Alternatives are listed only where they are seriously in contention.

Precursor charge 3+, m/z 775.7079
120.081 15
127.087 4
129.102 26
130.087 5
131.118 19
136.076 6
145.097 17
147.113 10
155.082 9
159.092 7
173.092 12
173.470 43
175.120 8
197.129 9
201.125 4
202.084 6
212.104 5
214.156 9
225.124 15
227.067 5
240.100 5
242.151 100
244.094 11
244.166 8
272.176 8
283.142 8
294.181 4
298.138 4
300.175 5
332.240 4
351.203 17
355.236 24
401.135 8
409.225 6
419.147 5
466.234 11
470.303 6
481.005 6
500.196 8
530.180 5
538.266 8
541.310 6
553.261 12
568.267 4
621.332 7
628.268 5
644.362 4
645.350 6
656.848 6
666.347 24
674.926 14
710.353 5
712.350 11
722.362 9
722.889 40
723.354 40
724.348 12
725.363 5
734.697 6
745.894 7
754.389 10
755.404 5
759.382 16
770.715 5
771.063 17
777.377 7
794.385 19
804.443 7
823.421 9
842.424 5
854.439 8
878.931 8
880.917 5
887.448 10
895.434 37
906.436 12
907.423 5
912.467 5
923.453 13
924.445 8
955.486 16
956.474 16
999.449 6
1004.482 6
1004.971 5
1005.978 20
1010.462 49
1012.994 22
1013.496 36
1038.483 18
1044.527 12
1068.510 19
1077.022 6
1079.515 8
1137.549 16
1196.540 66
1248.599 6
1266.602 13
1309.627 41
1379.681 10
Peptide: ATQDSDTVKLEVDQELSN[+0.9840]GFK (prob. 0.99)
Chemical formula: C98H157N25O40 | Error: -0.0 ppm | From protein: Torsin-1A-interacting protein 1 (TOR1AIP1, Q5JTV8) | Protein's organism: Homo sapiens | Observed mass: 2324.102 Da
Fragment assignments: y1 at 147.113; y2 at 294.181; y3 at 351.203; y4 at 466.234; y5 at 553.261; y6 at 666.347; y8 at 923.453; y9 at 1038.483; y10 at 1137.549; y11 at 1266.602; y12 at 1379.681; y13^2 at 754.389; y15^2 at 854.439; y17^2 at 955.486; y18^2 at 1012.994; y19^2 at 1077.022; b2 at 173.092; y1-H2O at 129.102; y1-NH3 at 130.087; y7-H2O at 777.377; y8-NH3 at 906.436; y11-H2O at 1248.599; y18-NH3^2 at 1004.482; y19-NH3^2 at 1068.510; b2-H2O at 155.082; b3-H2O at 283.142; a2 at 145.097; int(DSDT) at 419.147; int(VKLE) at 470.303; immonium F at 120.081; y18^2 isotope at 1013.496

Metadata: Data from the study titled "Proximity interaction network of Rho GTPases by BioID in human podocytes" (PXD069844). The specimen is from Homo sapiens. Conditions of this sample: material: immortalized podocytes, streptavidin pulldown; treatment: BioID bait Cdc42; genotype: wild type. Proteins were proteolysed with trypsin. MS/MS acquired on Orbitrap Fusion.